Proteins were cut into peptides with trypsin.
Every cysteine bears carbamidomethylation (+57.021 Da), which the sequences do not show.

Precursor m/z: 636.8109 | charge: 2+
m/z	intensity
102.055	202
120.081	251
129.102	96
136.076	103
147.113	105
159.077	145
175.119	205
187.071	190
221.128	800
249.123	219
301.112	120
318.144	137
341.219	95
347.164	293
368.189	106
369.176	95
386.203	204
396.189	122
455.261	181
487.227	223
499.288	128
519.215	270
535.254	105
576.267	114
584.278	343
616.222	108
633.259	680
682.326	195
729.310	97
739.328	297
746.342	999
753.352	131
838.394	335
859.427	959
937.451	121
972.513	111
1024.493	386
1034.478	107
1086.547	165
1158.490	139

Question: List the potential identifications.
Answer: GEGGLLLNGDGDR
Confidence in the match: firm, 99%

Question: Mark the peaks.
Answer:
- y7, 746.342
- y8, 859.427
- y6, 633.259
- y3, 347.164
- y5, 519.215
- y1, 175.119
- imm(E), 102.055
- b2, 187.071
- y11, 1086.547
- a2, 159.077
- b5-18, 396.189
- b4, 301.112
- y9, 972.513
- y7-17, 729.310
- internal LLN, 341.219

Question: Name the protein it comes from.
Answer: fumarate reductase (NADH) (SMACR_05782, A0A8S8ZKZ3), residues 272 to 284.

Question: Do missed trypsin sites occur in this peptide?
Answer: Missed sites: 0.

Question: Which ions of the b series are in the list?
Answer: b2 and b4.

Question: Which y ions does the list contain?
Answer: y1, y3, y5, y6, y7, y8, y9 and y11.